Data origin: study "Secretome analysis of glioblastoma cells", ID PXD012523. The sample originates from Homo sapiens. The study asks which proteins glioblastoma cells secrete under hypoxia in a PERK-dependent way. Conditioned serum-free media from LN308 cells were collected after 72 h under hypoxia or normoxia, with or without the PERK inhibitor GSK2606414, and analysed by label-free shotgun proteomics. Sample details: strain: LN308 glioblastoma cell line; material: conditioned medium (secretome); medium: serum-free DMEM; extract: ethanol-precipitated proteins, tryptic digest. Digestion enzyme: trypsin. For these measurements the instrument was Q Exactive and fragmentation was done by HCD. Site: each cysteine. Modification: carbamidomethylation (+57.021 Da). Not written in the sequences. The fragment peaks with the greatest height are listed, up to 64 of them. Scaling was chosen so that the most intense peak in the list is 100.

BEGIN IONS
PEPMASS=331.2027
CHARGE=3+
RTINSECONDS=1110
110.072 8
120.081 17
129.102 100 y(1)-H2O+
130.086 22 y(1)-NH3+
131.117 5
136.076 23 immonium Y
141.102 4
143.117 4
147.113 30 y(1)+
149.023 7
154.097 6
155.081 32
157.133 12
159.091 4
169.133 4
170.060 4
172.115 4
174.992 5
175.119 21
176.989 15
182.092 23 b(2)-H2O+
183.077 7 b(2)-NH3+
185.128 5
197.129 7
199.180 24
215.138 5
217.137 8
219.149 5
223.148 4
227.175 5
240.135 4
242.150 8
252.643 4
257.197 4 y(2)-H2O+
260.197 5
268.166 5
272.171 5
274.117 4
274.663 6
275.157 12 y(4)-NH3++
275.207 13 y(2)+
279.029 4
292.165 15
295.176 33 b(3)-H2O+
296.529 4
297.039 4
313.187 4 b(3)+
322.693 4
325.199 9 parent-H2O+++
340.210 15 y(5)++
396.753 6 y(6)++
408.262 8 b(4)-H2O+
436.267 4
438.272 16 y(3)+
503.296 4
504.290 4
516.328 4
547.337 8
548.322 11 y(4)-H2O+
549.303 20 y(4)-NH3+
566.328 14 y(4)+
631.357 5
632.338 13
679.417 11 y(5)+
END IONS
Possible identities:
#1 QALLQYKK, probability 99%
Chemical formula: C46H78N12O12
Calculated mass: 990.5862 Da
Error: +0.1 ppm
Share of listed intensity explained: 54%
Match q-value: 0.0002
Source protein: Peptidyl-prolyl cis-trans isomerase FKBP4 (FKBP4, Q02790)
Protein positions: 288-295
Neutral mass: 990.586 Da